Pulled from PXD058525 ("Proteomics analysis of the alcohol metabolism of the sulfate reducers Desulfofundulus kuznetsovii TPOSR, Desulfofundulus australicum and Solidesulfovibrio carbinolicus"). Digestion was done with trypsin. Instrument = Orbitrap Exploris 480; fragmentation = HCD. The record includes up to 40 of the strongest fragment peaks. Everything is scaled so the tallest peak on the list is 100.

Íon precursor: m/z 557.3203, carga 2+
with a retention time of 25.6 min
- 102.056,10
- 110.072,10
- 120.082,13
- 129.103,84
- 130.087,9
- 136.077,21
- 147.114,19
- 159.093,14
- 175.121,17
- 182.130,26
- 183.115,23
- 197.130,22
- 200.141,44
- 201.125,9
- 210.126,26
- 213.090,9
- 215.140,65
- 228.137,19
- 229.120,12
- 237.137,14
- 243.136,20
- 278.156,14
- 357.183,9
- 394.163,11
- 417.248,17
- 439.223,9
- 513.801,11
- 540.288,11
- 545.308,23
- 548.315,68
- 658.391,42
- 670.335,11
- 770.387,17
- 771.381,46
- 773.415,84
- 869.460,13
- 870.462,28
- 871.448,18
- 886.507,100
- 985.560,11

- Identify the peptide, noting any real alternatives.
  QVIDLQLER
Match confidence: confident, 99%
Not ruled out: none close

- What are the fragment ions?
  175.12 is y1, 417.25 is y3, 545.31 is y4, 658.39 is y5, 773.42 is y6, 886.51 is y7, 985.56 is y8, 228.14 is b2, 210.13 is b2-18, 439.22 is b4-17, 200.14 is a2, 548.32 is precursor-18^2+, 201.13 is int(ID-28), 215.14 is int(LE-28), 229.12 is int(ID), 243.14 is int(LE), 102.06 is imm E

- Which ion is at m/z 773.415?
  Identity of m/z 773.415: y6 - the last 6 residues (DLQLER), charge 1+.

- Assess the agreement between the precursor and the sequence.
  Using the theoretical m/z of 557.3168, one obtains an error of +6.3 ppm.

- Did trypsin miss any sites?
  Zero.

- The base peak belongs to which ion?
  You are looking at y7 at m/z 886.507, which corresponds to the last 7 residues (IDLQLER), charge 1+.